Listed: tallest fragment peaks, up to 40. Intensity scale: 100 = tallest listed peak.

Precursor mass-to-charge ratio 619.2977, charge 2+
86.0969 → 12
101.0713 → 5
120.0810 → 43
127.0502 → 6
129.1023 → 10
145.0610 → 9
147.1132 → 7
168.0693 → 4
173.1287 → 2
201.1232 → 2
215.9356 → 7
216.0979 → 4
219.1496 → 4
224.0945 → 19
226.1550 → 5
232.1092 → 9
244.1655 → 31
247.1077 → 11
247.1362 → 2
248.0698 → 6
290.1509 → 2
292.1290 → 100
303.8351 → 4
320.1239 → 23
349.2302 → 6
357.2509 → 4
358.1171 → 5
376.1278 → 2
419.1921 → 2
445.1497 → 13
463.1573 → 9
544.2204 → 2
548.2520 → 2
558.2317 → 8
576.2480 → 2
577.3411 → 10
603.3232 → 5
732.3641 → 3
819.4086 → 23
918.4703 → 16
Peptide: (cam)-DFVSC(cam)NTLPK (65%)
Precursor neutral mass: 1236.581 Da
Identified fragments: 86.0969 immonium L/I | 120.0810 immonium F | 129.1023 y1-H2O | 145.0610 a1 | 147.1132 y1 | 216.0979 int NT | 226.1550 y2-H2O | 244.1655 y2 | 248.0698 int SC(cam) | 292.1290 a2 | 320.1239 b2 | 357.2509 y3 | 358.1171 int C(cam)NT-H2O | 376.1278 int C(cam)NT | 419.1921 b3 | 463.1573 int SC(cam)NT | 732.3641 y6 | 819.4086 y7 | 918.4703 y8

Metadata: Biological source: Mus musculus. The study asks whether intra-articular senolytic treatment (UBX0101, a p53/MDM2 interaction inhibitor) changes oxidative post-translational modifications (advanced glycation and lipoxidation end products) and protein abundance in knee joint cartilage of young and aged mice with surgically induced osteoarthritis. Young (10 week) and aged (19 month) male mice received anterior cruciate ligament transection and then vehicle or UBX0101 injections, and cartilage proteins were analysed by label-free proteomics. Sample details: strain: C57BL/6; material: knee joint cartilage; health: osteoarthritis (anterior cruciate ligament transection). Digestion was done with trypsin. Acquisition was done on Q Exactive HF.